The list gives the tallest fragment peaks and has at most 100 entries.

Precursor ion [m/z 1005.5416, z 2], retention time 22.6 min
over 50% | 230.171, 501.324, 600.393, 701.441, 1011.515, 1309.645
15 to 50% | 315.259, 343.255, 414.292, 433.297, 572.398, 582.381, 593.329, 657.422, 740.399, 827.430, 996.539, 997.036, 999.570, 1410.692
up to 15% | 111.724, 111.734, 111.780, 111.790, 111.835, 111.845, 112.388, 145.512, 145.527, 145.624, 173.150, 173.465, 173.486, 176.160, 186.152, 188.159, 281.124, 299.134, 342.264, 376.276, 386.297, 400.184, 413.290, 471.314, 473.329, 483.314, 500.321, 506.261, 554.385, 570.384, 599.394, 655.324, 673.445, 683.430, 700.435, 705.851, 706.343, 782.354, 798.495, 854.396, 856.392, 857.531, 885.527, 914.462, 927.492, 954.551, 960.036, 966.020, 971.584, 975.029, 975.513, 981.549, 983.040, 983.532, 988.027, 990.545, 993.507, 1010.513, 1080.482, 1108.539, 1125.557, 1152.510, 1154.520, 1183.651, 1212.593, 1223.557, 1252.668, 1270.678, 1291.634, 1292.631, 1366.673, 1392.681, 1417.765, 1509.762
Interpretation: (+229.16)-LASVTPSNPSSFC(+57.02)GK(+229.16) - 0.99
Modified residues: a TMT 6/10/11-plex tag on the N-terminus, carbamidomethylation on C13 and a TMT 6/10/11-plex tag on K15
Precursor error: +1.4 ppm
Share of listed intensity explained: 86%
Protein's organism: Chlamydomonas reinhardtii
Observed mass: 2009.069 Da
Residues the ladder does not order: none
Assignments: 230.171 is whole tag, 281.124 is internal PSN-H2O, 299.134 is internal PSN, 315.259 is a1, 343.255 is b1, 376.276 is y1, 386.297 is a2, 400.184 is internal TPSN, 414.292 is b2, 433.297 is y2, 473.329 is a3, 483.314 is b3-H2O, 501.324 is b3, 506.261 is y7²⁺, 572.398 is a4, 582.381 is b4-H2O, 593.329 is y3, 600.393 is b4, 655.324 is y10²⁺, 673.445 is a5, 683.430 is b5-H2O, 701.441 is b5, 705.851 is y11²⁺, 740.399 is y4, 798.495 is b6, 827.430 is y5, 857.531 is a7, 885.527 is b7, 914.462 is y6, 993.507 is y7-H2O, 996.539 is precursor-H2O²⁺, 997.036 is precursor-NH3²⁺, 999.570 is b8, 1011.515 is y7, 1108.539 is y8-NH3, 1125.557 is y8, 1183.651 is b10, 1212.593 is y9, 1252.668 is b11-H2O, 1270.678 is b11, 1291.634 is y10-H2O, 1292.631 is y10-H2O iso1, 1309.645 is y10, 1392.681 is y11-H2O, 1410.692 is y11, 1417.765 is b12, 1509.762 is y12

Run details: The sample was obtained from Chlamydomonas reinhardtii. Conditions of this sample: material: extracellular vesicles from culture medium. Enzyme used for proteolysis: trypsin. Mass spectrometer: Orbitrap Fusion. Fragmentation method: HCD.